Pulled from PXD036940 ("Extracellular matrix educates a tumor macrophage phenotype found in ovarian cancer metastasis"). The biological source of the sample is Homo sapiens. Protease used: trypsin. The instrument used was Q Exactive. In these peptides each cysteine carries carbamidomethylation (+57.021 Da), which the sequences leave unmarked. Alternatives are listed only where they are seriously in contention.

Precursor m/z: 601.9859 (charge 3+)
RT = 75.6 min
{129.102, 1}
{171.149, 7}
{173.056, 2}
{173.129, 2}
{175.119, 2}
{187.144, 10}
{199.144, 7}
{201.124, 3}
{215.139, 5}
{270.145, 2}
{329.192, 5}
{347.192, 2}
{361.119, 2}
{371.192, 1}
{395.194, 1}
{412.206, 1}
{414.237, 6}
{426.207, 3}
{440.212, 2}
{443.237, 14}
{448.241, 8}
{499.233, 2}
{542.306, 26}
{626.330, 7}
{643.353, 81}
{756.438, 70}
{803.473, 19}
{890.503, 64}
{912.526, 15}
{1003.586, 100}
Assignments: 173.056 internal-DG; 173.129 internal-SL-CO; 175.119 y1; 187.144 a2; 201.124 internal-SL; 215.139 b2; 329.192 y3; 426.207 y4-NH3; 443.237 y4; 542.306 y5; 626.330 y6-NH3; 643.353 y6; 756.438 y7; 912.526 y9
Leading candidate: TITSSLSSDGVLTVNGPR
Est. probability: 0.90
Lower-ranked matches: none
Modified residues: none; Chemical formula: C75H130N22O29; Intensity explained: 52%; Cleavages seen: 8 of 17; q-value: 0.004; Precursor neutral mass: 1802.936 Da; Peptide ends: one end was not made by the enzyme; Order taken from the database: T1-I2, T3-D9, G10-V11, G16-P17